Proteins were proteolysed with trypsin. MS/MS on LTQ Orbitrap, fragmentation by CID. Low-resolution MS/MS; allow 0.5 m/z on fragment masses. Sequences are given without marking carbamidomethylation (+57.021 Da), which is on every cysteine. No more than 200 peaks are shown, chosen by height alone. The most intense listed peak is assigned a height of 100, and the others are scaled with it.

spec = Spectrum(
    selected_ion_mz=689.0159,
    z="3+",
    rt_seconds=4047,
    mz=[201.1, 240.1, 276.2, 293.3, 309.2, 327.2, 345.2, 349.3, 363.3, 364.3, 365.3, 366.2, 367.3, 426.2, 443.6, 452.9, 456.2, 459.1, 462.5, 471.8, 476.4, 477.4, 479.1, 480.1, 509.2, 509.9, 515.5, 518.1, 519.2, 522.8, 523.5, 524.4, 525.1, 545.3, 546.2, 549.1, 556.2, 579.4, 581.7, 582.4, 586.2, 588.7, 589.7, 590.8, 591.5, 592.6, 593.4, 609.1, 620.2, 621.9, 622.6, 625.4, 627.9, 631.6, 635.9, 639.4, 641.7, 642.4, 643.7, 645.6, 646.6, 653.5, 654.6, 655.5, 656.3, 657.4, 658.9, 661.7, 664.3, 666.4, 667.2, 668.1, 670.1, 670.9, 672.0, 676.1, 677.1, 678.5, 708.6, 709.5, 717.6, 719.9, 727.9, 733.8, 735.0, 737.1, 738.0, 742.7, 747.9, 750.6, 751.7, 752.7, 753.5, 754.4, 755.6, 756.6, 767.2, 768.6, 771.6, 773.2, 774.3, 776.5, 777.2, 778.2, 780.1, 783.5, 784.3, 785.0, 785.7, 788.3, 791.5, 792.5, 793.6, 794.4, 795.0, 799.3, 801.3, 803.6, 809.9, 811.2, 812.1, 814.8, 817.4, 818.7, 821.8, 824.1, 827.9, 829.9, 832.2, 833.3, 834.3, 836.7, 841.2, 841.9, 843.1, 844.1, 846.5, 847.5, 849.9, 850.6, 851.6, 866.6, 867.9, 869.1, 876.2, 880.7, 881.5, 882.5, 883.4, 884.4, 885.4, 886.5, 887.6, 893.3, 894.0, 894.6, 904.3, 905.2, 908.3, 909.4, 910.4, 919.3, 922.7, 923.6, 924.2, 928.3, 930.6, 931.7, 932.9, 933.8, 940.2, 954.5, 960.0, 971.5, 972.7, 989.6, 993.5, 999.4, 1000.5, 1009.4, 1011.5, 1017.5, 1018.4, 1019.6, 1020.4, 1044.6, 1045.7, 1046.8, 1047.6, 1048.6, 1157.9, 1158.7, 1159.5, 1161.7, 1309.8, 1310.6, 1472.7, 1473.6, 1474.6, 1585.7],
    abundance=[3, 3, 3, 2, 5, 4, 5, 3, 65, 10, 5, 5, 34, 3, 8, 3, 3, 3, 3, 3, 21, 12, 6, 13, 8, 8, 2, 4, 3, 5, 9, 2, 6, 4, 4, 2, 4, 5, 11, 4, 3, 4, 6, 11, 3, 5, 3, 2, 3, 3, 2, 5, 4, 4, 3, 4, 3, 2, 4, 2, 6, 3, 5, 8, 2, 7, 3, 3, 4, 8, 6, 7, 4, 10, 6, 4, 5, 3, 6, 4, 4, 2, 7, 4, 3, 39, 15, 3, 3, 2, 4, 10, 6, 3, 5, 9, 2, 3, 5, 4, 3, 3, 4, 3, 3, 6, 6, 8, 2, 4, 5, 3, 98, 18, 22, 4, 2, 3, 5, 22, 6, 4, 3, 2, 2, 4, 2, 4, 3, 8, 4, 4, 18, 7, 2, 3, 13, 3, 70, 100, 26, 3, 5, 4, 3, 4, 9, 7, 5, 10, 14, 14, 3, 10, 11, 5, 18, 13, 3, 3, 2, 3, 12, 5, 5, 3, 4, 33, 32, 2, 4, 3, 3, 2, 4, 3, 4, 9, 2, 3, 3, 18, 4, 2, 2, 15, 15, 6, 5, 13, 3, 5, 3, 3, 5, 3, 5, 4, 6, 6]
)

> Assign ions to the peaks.
367.3 y3+ +SEK[Label:2H(4)], 480.1 y4+ +I, 756.6 y6+ +YL, 885.4 y7+ +E, 1048.6 y8+ +Y, 1161.7 y9+ +I, 201.1 b2+ +TV, 459.1 b4+ +EE, 904.3 b8+, 1017.5 b9+ +I, 590.8 b10++ +Y, 1472.7 b12+ +EY, 737.1 b12++, 1585.7 b13+ +L, 793.6 b13++, 849.9 b14++ +I, 893.3 b15++ +S, 795.0 y13-H2O++, 999.4 b9-H2O+, 884.4 b15-H2O++, 443.6 b8-H2O++ or y7++, 581.7 y9++ or b10-H2O++, 905.2 b8+ iso1, 1000.5 b9-H2O+ iso1, 1018.4 b9+ iso1, 1473.6 b12+ iso1

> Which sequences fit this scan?
TVEECATIIYEYLISEK[Label:2H(4)]
Confidence: secure, 99%
Other candidates: none

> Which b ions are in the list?
b2, b4, b8, b9, b10, b12, b13, b14 and b15.

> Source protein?
Adenylyl-sulfate kinase (MET14, Q02196), residues 180 to 196.